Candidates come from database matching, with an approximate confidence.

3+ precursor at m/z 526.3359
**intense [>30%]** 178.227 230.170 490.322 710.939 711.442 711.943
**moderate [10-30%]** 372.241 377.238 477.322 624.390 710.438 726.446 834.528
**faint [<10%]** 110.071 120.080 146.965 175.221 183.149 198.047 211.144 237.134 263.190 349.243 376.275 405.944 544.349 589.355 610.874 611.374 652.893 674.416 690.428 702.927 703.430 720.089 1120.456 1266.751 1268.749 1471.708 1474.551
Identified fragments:
* 376.275 = y1 +K[+229.1629]
* 477.322 = y2 +T
* 624.390 = y3 +F
* 834.528 = y5 +PL
* 544.349 = y7²⁺ +PR
* 377.238 = b1 +[+229.1629]-F
* 490.322 = b2 +L
* 372.241 = b4²⁺ +PR
* 726.446 = b4-NH3
* 349.243 = a1
* 120.080 = Imm-F
* 230.170 = cleaved tag
What it could be:
1. [+229.1629]-FLPRPLFTK[+229.1629] [99%]
Mods: a TMT 6/10/11-plex tag on the N-terminus and a TMT 6/10/11-plex tag on K9
Molecular formula: C72[13C]8H127N15[15N]2O15
Monoisotopic mass: 1575.9907 Da
Share of listed intensity explained: 37%
Backbone bonds with an ion: 6 of 8
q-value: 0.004
Measured neutral mass: 1575.986 Da
Order taken from the database: P3-R4, P5-L6

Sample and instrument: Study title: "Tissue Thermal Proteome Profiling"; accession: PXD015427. Derived from Rattus norvegicus. Protein digestion was performed with trypsin. The instrument in this experiment was Q Exactive; ions were fragmented by HCD.